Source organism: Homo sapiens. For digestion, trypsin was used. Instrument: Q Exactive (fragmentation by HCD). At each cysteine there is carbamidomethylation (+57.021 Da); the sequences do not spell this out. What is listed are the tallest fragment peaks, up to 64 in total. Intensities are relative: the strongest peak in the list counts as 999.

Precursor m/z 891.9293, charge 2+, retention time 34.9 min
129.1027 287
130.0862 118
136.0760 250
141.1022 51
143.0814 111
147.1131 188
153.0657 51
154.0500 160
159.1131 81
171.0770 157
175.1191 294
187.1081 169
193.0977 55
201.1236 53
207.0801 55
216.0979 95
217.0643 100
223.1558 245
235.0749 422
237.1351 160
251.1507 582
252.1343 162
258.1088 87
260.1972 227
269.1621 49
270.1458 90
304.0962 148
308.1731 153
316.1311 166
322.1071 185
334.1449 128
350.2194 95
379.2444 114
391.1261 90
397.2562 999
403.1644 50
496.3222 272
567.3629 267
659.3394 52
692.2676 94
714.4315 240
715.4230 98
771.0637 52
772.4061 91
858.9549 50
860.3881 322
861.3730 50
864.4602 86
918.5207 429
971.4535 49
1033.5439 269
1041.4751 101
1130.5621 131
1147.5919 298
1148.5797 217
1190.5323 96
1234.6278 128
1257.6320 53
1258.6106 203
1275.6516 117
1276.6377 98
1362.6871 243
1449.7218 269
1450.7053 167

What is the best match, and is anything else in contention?
VSM[Oxidation]SSQNDGFFAVHLK (very high)

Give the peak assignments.
  397.2562 y3
  251.1507 internal HL
  918.5207 y8
  235.0749 internal SM[Oxidation]
  1147.5919 y10
  129.1027 y1-H2O
  496.3222 y4
  1033.5439 y9
  1449.7218 y13
  567.3629 y5
  223.1558 internal HL-CO
  1362.6871 y12
  714.4315 y6
  260.1972 y2
  147.1131 y1
  322.1071 internal SM[Oxidation]S
  187.1081 b2
  316.1311 b3-H2O
  237.1351 internal VH
  308.1731 internal AVH
  304.0962 internal SM[Oxidation]S-H2O
  1130.5621 y10-NH3
  334.1449 b3
  130.0862 y1-NH3
  1275.6516 y11
  379.2444 y3-H2O
  217.0643 internal SM[Oxidation]-H2O
  216.0979 internal SQ
  350.2194 internal VHL
  270.1458 b3-CH4SO
  159.1131 a2
  207.0801 internal SM[Oxidation]-CO
  1257.6320 y11-H2O
  403.1644 b4-H2O

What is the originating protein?
Unconventional myosin-Ib (MYO1B, O43795), residues 1037 to 1052.

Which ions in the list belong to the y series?
y1, y2, y3, y4, y5, y6, y8, y9, y10, y11, y12 and y13.